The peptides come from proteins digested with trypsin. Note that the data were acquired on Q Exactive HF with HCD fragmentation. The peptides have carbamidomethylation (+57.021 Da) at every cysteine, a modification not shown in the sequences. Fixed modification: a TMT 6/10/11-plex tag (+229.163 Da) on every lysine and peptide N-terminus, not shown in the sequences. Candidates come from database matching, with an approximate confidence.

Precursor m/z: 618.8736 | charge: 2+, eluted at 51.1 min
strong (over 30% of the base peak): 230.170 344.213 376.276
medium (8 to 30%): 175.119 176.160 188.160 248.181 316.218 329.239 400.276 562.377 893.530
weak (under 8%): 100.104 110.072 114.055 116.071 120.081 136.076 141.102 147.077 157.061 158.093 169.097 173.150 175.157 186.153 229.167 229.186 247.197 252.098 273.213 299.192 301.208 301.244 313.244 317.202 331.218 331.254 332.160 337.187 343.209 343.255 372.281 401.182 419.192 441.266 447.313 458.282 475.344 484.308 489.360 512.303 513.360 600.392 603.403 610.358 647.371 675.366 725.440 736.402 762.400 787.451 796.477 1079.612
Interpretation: NPAYSVK
Confidence in the match: 0.99
Elemental formula: C51[13C]8H95N11[15N]2O15 | Theoretical neutral mass: 1235.7280 Da | Precursor mass error: +3.8 ppm | Intensity explained: 59% | Bond coverage: 6 of 6 | Neutral mass: 1235.733 Da | Order taken from the database: none
Explained peaks:
* 136.076 = Imm-Y
* 230.170 = intact tag
* 316.218 = a1
* 332.160 = int. PAY
* 344.213 = b1
* 376.276 = y1
* 419.192 = int. PAYS
* 441.266 = b2
* 475.344 = y2
* 484.308 = a3
* 512.303 = b3
* 562.377 = y3
* 610.358 = parent-NH3++
* 647.371 = a4
* 675.366 = b4
* 725.440 = y4
* 762.400 = b5
* 796.477 = y5
* 893.530 = y6